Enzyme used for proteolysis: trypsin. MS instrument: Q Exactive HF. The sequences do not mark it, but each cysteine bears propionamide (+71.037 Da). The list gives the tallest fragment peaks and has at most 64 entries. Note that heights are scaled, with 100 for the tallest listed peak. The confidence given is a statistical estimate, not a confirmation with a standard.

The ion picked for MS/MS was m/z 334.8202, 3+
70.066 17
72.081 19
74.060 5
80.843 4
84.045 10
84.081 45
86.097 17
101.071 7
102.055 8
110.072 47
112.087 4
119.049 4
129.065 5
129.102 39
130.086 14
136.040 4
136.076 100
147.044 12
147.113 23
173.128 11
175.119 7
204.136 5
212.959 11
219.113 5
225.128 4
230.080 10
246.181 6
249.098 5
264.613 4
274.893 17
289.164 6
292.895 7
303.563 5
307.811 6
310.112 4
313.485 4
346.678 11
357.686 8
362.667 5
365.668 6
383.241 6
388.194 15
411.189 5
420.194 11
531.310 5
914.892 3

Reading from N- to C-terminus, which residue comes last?
Lysine (K).

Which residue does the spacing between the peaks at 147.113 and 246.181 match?
The two peaks differ by 99.068; this matches valine (V), residue mass 99.068.

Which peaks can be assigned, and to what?
72.081 imm. V, 74.060 y1^2, 84.081 imm. K-17, 110.072 imm. H, 129.102 y1-18, 130.086 y1-17, 136.076 imm. Y, 147.113 y1, 246.181 y2, 289.164 y5^2, 346.678 y6^2, 383.241 y3, 388.194 y7-64^2, 411.189 y7-18^2, 420.194 y7^2

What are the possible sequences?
{"YM[Oxidation]DGHHVK": "confident"}

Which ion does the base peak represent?
Assignment for m/z 136.076: imm. Y, i.e. the immonium ion of tyrosine.

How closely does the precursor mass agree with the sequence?
Referenced to the computed m/z of 334.8202, the error is -0.1 ppm.